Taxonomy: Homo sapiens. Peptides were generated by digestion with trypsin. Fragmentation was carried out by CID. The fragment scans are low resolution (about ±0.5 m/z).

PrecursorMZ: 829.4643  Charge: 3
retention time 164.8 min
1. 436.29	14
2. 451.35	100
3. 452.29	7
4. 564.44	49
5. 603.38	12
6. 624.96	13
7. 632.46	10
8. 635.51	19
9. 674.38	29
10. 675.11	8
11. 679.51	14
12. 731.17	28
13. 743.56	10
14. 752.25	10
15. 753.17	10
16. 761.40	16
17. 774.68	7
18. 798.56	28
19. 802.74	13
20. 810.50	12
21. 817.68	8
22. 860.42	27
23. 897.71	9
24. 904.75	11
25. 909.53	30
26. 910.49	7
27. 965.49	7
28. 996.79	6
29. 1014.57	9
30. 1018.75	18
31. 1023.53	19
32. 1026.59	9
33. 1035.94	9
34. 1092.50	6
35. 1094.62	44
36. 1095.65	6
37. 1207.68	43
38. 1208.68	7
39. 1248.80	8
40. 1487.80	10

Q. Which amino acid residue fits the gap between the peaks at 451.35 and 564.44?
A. The separation is 113.09, consistent with leucine or isoleucine (L/I) at residue mass 113.08.

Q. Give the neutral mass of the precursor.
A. It comes to 2485.371 Da, via (m/z − 1.00728) × 3.

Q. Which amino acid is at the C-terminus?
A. It is lysine (K).

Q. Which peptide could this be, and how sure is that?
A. [+304.2071]-MPGGYVPEIVISEMDIK[+304.2071]
Certainty: 99%

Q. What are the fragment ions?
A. 451.35 y_1 | 564.44 y_2 | 679.51 y_3 | 810.50 y_4 | 1026.59 y_6 | 436.29 b_1 | 909.53 b_6 | 1248.80 b_9 | 624.96 b_9^2+ | 674.38 b_10^2+ | 731.17 b_11^2+ | 774.68 b_12^2+ | 904.75 b_14^2+ | 1018.75 b_16^2+ | 452.29 y_1 iso1 | 910.49 b_6 iso1

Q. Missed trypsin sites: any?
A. No site was missed.

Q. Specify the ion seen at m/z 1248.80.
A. The annotation at m/z 1248.80 is b_9, which stands for the first 9 residues (MPGGYVPEI), charge 1+.

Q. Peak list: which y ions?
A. y1, y2, y3, y4 and y6.